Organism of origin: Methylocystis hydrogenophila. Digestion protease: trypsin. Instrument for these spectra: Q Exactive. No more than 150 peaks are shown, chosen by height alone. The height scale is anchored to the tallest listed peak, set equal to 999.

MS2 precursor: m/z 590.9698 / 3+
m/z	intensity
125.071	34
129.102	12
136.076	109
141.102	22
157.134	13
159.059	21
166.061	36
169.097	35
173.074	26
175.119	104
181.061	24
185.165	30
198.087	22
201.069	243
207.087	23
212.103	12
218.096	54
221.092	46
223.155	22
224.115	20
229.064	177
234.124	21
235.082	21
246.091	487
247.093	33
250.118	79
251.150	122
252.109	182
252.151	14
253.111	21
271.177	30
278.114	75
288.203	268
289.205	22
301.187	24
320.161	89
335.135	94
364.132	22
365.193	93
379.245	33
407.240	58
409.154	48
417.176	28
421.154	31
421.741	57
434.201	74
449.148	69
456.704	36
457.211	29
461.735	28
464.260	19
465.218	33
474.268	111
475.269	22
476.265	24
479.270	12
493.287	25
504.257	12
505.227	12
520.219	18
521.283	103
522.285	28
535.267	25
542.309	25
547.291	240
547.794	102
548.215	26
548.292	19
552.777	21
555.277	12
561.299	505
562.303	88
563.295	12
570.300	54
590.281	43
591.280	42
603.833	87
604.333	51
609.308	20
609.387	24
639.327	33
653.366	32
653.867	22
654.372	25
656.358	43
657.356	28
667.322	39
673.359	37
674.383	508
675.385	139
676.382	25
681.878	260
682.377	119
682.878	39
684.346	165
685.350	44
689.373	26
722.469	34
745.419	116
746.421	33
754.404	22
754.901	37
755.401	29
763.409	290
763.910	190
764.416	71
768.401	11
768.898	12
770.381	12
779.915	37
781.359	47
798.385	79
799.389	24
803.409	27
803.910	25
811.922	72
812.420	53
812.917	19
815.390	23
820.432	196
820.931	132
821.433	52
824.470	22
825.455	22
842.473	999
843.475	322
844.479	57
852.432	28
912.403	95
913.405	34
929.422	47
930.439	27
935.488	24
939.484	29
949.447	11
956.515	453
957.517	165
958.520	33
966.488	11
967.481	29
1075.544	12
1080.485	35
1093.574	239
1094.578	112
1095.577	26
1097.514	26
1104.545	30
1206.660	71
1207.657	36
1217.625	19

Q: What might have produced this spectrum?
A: MNYGVIHNPALSGEIR (99%)

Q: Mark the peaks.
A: 136.076 is Y immonium | 141.102 is int(PA-CO) | 169.097 is int(PA) | 175.119 is y1+ | 212.103 is int(NP) | 218.096 is a2+ | 221.092 is int(YG) | 223.155 is int(IH-CO) | 224.115 is int(HN-CO) | 229.064 is b2-NH3+ | 246.091 is b2+ | 247.093 is b2+ isotope | 250.118 is int(NY-CO) | 251.150 is int(IH) | 252.109 is int(HN) | 252.151 is int(IH) isotope | 253.111 is int(HN) isotope | 271.177 is y2-NH3+ | 278.114 is int(NY) | 288.203 is y2+ | 289.205 is y2+ isotope | 320.161 is int(YGV) | 335.135 is int(NYG) | 365.193 is int(IHN) | 407.240 is int(GVIH) | 409.154 is b3+ | 421.741 is y8++ | 434.201 is int(NYGV) | 449.148 is b4-NH3+ | 456.704 is b8-NH3++ | 464.260 is int(VIHN) | 465.218 is b8++ | 474.268 is y4+ | 475.269 is y4+ isotope | 505.227 is b9-NH3++ | 547.291 is y10++ | 547.794 is y10++ isotope | 548.215 is b5-NH3+ | 548.292 is y10++ 2nd isotope | 555.277 is int(PALSGE) | 561.299 is y5+ | 562.303 is y5+ isotope | 603.833 is y11++ | 604.333 is y11++ isotope | 653.366 is y12++ | 653.867 is y12++ isotope | 654.372 is y12++ 2nd isotope | 673.359 is y13-NH3++ | 674.383 is y6+ | 675.385 is y6+ isotope | 681.878 is y13++ | 682.377 is y13++ isotope | 682.878 is y13++ 2nd isotope | 745.419 is y7+ | 746.421 is y7+ isotope | 754.404 is y14-H2O++ | 754.901 is y14-NH3++ | 755.401 is y14-NH3++ isotope | 763.409 is y14++ | 763.910 is y14++ isotope | 764.416 is y14++ 2nd isotope | 811.922 is y15-NH3++ | 812.420 is y15-NH3++ isotope | 812.917 is y15-NH3++ 2nd isotope | 815.390 is b7+ | 820.432 is y15++ | 820.931 is y15++ isotope | 821.433 is y15++ 2nd isotope | 824.470 is y8-H2O+ | 842.473 is y8+ | 843.475 is y8+ isotope | 844.479 is y8+ 2nd isotope | 912.403 is b8-NH3+ | 913.405 is b8-NH3+ isotope | 929.422 is b8+ | 939.484 is y9-NH3+ | 956.515 is y9+ | 957.517 is y9+ isotope | 958.520 is y9+ 2nd isotope | 1080.485 is b10-NH3+ | 1093.574 is y10+ | 1094.578 is y10+ isotope | 1095.577 is y10+ 2nd isotope | 1097.514 is b10+ | 1206.660 is y11+ | 1207.657 is y11+ isotope

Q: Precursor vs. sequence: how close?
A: The error is -0.4 ppm, given a calculated m/z of 590.9700.

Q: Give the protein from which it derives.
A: Acyl CoA:acetate/3-ketoacid CoA transferase (F7D13_09825, A0ABX6EHZ8, Methylocystis rosea), residues 251 to 266.

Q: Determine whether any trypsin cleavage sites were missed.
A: Zero.

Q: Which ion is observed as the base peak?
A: m/z 842.473 is labelled y8+, which refers to the last 8 residues (PALSGEIR), charge 1+.